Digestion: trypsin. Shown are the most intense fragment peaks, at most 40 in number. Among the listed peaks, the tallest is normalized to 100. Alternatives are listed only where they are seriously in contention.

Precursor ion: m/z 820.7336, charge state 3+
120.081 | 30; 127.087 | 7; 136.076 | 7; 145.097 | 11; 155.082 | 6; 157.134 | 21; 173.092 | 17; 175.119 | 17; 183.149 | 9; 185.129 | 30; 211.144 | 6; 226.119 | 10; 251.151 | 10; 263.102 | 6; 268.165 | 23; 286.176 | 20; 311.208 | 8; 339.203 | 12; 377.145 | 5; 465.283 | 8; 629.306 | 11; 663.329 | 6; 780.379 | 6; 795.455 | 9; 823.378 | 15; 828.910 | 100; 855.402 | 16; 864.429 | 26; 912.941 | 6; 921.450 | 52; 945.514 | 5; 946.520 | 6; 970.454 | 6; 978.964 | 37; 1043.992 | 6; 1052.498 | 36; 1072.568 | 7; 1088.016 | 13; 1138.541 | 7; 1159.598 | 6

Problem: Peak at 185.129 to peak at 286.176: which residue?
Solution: The spacing comes out at 101.047. That corresponds to threonine (T), residue mass 101.048.

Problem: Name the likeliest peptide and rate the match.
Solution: LATAFDNAPSFTNVRPEYFGSR [99%]

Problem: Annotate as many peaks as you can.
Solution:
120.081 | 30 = Imm-F; 127.087 | 7 = n/a; 136.076 | 7 = Imm-Y; 145.097 | 11 = internal AT-28; 155.082 | 6 = internal AT-18; 157.134 | 21 = a2; 173.092 | 17 = internal AT; 175.119 | 17 = y1; 183.149 | 9 = n/a; 185.129 | 30 = b2; 211.144 | 6 = n/a; 226.119 | 10 = n/a; 251.151 | 10 = n/a; 263.102 | 6 = internal FD; 268.165 | 23 = b3-18; 286.176 | 20 = b3; 311.208 | 8 = n/a; 339.203 | 12 = b4-18; 377.145 | 5 = internal FDN; 465.283 | 8 = n/a; 629.306 | 11 = y5; 663.329 | 6 = y11^2; 780.379 | 6 = y13^2; 795.455 | 9 = n/a; 823.378 | 15 = n/a; 828.910 | 100 = y14^2; 855.402 | 16 = y7; 864.429 | 26 = y15^2; 912.941 | 6 = y16-17^2; 921.450 | 52 = y16^2; 945.514 | 5 = n/a; 946.520 | 6 = n/a; 970.454 | 6 = b10-18; 978.964 | 37 = y17^2; 1043.992 | 6 = y18-17^2; 1052.498 | 36 = y18^2; 1072.568 | 7 = n/a; 1088.016 | 13 = y19^2; 1138.541 | 7 = y20^2; 1159.598 | 6 = n/a

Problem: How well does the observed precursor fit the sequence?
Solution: theoretical_mz=820.7363; error=-3.2 ppm.

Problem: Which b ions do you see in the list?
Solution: b2 and b3.

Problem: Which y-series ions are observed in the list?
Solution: y1, y5, y7, y11, y13, y14, y15, y16, y17, y18, y19 and y20.